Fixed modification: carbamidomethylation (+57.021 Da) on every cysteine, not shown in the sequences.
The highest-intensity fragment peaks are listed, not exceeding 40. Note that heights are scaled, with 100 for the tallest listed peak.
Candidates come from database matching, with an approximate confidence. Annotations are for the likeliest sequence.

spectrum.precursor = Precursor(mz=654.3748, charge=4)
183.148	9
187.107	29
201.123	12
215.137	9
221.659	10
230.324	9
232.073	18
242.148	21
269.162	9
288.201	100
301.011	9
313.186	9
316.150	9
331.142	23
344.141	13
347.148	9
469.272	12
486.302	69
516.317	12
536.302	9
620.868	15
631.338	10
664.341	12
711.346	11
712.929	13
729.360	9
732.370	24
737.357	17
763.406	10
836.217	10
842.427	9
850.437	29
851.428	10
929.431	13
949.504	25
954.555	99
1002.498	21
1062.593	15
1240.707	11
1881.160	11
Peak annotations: 288.201 y2 +LR; 516.317 y4 +LD; 631.338 y5 +D; 954.555 y8 +PLL; 1240.707 y11 +GTK; 620.868 y11^2+; 712.929 y13^2+ +AL; 187.107 b2 +SV; 316.150 b3 +E; 737.357 b7; 850.437 b8 +L; 949.504 b9 +V; 1062.593 b10 +L; 469.272 y8-NH3^2+; 242.148 int(QL); 313.186 int(LQA); 344.141 int(DLD)
First choice: SVEVGHQLVLQALGTKPLLDLDLR
Reliability: very strong, 99%
Modifications: none
Molecular formula: C117H200N32O35
Error: -5.8 ppm
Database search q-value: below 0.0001
Order taken from the database: S1-V2, V4-Q7, A12-L13, G14-K16, P17-L19, L21-D22, L23-R24

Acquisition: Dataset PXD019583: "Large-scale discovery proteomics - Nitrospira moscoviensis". In terms of species, the sample is from Nitrospira moscoviensis. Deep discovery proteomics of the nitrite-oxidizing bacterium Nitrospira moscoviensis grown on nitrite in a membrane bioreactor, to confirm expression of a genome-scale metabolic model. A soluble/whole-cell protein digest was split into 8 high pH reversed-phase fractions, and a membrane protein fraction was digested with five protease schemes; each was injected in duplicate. Sample conditions: run type: fraction series; strain: M-1; genome: NZ_CP011801.1; material: cells; medium: NOB mineral salts medium with nitrite; setting: membrane bioreactor, steady state; extract: soluble protein fraction, high pH reversed-phase fractionated; fraction: high pH fraction 8. Cleaved with trypsin. Run on Q Exactive.